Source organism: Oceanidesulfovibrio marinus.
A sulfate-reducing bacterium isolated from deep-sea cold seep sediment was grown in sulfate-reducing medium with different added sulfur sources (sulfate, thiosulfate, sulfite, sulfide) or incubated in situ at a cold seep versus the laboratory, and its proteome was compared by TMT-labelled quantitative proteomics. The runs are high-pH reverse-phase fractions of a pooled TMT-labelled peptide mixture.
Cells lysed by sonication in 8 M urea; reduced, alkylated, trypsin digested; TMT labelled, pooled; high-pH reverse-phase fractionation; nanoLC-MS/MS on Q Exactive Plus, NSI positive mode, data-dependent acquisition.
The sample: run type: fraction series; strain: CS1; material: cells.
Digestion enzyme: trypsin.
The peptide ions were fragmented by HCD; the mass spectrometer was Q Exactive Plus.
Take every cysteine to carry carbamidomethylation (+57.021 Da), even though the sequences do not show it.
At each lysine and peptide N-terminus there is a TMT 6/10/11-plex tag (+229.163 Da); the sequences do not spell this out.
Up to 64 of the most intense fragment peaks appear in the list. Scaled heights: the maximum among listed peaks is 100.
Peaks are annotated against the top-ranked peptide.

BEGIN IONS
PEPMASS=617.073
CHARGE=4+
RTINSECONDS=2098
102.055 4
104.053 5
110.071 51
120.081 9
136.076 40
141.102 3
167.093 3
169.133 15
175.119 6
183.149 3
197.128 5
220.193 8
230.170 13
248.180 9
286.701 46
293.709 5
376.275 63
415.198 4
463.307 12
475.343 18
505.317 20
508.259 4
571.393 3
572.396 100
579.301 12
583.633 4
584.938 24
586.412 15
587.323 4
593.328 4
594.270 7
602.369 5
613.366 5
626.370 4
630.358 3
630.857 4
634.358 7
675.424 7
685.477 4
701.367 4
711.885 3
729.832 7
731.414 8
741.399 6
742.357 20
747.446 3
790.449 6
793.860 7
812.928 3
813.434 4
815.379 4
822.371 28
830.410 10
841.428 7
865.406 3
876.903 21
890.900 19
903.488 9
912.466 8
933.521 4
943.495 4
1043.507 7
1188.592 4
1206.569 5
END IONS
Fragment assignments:
- 376.275: y1 +K
- 475.343: y2 +V
- 572.396: y3 +P
- 286.701: y3^2
- 685.477: y4 +I
- 630.358: y9^2
- 711.885: y10^2 +Y
- 812.928: y12^2 +AM
- 508.259: b2 +YD
- 579.301: b3 +A
- 742.357: b4 +Y
- 841.428: b5 +V
- 912.466: b6 +A
- 1043.507: b7 +M
- 1206.569: b8 +Y
- 729.832: b10^2 +HD
- 793.860: b11^2 +Q
- 822.371: b12^2 +G
- 890.900: b13^2 +H
- 594.270: b13^3
- 813.434: a5
- 169.133: int(PV-CO)
- 197.128: int(PV)
- 104.053: immonium M
- 110.071: immonium H
- 136.076: immonium Y
- 230.170: intact tag
- 630.857: y9^2 13C
Top hit: YDAYVAMYHDQGHIPVK 99%
Modified residues: only the fixed ones
Molecular formula: C108[13C]8H171N25[15N]2O30S
Explained intensity: 67%
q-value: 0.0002